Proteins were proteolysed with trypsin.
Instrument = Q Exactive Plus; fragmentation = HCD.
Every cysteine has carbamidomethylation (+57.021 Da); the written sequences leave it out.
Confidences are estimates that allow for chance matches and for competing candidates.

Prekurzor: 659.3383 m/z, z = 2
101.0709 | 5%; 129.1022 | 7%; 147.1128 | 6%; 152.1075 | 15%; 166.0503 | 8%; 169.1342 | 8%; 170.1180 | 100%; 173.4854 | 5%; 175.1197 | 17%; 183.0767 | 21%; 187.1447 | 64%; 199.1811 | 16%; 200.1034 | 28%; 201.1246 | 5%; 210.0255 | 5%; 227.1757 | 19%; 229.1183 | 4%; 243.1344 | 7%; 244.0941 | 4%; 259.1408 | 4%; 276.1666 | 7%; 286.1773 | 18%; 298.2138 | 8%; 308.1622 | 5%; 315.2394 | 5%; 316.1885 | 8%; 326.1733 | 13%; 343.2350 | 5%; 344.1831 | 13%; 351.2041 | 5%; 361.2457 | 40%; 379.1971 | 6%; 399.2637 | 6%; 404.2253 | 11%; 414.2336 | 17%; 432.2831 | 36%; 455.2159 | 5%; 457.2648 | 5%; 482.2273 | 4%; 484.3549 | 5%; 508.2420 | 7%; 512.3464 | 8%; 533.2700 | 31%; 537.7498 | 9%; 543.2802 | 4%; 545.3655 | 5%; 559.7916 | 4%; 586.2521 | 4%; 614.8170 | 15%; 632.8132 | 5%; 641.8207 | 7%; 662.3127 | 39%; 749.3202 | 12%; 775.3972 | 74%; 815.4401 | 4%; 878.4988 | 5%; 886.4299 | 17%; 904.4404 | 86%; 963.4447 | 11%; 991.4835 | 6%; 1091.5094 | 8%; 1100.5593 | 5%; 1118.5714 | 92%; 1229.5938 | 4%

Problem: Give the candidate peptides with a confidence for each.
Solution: AQK(+86.04)ELEEQTR (90%)

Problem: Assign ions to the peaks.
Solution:
1118.57: y8
904.44: y7
775.40: y6
662.31: y5
533.27: y4
200.10: b2
183.08: b2-NH3
886.43: y7-H2O
175.12: y1
414.23: b3
614.82: y9-H2O²⁺
326.17: internal-K(+86.04)E-H2O
344.18: internal-K(+86.04)E
404.23: y3
316.19: internal-K(+86.04)E-CO
276.17: y2
243.13: internal-EL
379.20: y6-H2O²⁺
1100.56: y8-H2O
101.07: immonium Q
457.26: internal-K(+86.04)EL
559.79: y8²⁺
543.28: b4
259.14: y2-NH3

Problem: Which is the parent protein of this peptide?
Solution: Radixin (Rdx, P26043), residues 361 to 370.

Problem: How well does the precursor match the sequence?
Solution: The calculated m/z is 659.3359, so the error is +3.7 ppm.

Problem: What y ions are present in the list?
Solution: y1, y2, y3, y4, y5, y6, y7 and y8.

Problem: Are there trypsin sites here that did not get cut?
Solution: None.